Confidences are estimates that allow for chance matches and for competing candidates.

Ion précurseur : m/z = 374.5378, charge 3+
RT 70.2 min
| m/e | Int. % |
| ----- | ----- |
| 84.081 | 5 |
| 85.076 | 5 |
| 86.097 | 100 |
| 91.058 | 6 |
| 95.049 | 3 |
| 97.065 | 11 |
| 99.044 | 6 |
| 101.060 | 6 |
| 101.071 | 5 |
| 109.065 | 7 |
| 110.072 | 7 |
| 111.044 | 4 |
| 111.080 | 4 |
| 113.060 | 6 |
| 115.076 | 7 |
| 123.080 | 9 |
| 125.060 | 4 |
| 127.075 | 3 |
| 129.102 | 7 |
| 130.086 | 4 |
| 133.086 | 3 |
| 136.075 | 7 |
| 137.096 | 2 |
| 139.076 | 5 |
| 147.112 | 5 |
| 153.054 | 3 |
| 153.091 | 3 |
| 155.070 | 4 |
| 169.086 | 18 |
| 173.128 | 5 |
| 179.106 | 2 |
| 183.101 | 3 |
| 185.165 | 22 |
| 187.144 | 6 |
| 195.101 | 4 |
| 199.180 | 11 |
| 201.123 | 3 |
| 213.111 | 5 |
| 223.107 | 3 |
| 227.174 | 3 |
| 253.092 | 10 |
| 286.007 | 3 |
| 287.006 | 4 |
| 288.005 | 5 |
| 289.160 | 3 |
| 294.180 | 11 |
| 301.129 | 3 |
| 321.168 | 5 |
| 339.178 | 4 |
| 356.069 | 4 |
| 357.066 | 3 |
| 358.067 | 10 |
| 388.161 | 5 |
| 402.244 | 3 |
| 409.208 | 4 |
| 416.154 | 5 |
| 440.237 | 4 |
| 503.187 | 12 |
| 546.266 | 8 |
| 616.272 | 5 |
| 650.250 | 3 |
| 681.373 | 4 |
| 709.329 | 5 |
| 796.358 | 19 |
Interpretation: VILSYHDFK
Estimated confidence: near certain, 99%
Runners-up: none found
Modified residues: none; Calculated monoisotopic mass: 1120.5917 Da; Error: -0.1 ppm; Explained intensity: 56%; Cleavages seen: 6 of 8; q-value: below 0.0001; Protein: Uncharacterized protein (CHLRE_08g380201v5, A0A2K3DHZ1); Location: 149-157
Interpreted peaks:
m/z 84.081: Imm-K-NH3
m/z 86.097: Imm-L/I
m/z 110.072: Imm-H
m/z 129.102: y(1)-H2O
m/z 130.086: y(1)-NH3
m/z 136.075: Imm-Y
m/z 147.112: y(1)
m/z 173.128: int. LS-CO
m/z 185.165: a(2)
m/z 199.180: int. IL-CO
m/z 201.123: int. LS
m/z 227.174: int. IL
m/z 253.092: int. HD
m/z 294.180: y(2)
m/z 301.129: int. YH
m/z 388.161: int. SYH
m/z 409.208: y(3)
m/z 416.154: int. YHD
m/z 503.187: int. SYHD
m/z 546.266: y(4)
m/z 709.329: y(5)
m/z 796.358: y(6)

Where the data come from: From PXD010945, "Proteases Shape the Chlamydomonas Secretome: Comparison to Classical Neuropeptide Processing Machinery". The sample is from Chlamydomonas reinhardtii. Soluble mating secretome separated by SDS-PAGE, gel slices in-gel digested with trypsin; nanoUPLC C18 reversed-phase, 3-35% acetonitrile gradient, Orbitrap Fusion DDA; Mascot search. Experimental condition: material: soluble secretome of mating gametes; extract: SDS-PAGE gel slice, tryptic digest. Peptides were produced with trypsin as the protease. The data come from Orbitrap Fusion.